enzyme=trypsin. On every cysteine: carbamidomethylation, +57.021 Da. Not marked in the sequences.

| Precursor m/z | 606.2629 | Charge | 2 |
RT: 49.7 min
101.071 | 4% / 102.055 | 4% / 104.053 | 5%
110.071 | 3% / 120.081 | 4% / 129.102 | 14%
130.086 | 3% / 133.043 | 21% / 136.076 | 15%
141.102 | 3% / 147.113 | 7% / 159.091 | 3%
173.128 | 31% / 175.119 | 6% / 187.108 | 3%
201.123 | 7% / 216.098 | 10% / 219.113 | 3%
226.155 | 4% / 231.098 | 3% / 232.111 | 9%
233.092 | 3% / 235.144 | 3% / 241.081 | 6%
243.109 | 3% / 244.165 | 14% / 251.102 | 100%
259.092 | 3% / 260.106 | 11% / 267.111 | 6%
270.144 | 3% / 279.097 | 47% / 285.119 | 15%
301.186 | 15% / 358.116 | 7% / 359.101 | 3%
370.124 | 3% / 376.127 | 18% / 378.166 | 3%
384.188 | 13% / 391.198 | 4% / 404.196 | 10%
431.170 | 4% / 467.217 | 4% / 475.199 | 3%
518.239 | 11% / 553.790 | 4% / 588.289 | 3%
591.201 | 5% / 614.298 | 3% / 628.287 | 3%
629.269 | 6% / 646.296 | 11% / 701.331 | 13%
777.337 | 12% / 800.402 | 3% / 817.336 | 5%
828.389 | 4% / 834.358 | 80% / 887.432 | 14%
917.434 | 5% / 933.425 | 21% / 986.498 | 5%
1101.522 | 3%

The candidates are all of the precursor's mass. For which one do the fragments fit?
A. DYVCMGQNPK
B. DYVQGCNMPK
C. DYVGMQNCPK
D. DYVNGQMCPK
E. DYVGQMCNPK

DYVGMQNCPK (C). b and y ions that find a matching peak: 7 for A, 7 for B, 11 for C, 8 for D and 9 for E.

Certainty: very high, 99%
Explained peaks:
mz,ion
101.07,Q immonium
104.05,M immonium
129.10,y1-H2O
130.09,y1-NH3
133.04,C(cam) immonium
136.08,Y immonium
147.11,y1
226.16,y2-H2O
232.11,internal MQ-CO
243.11,internal QN
244.17,y2
251.10,a2
260.11,internal MQ
279.10,b2
378.17,b3
404.20,y3
431.17,internal GMQN
467.22,y8^2
518.24,y4
629.27,y5-NH3
646.30,y5
777.34,y6
817.34,y7-NH3
834.36,y7
933.43,y8
Apparently also in the isolation window: SIEEEEDVSVSSSHQR, charge 3, m/z 606.61; its peaks: y1 175.12, b2 201.12, y5 614.30, y6 701.33, y7 800.40, y8 887.43, y9 986.50, y10 1101.52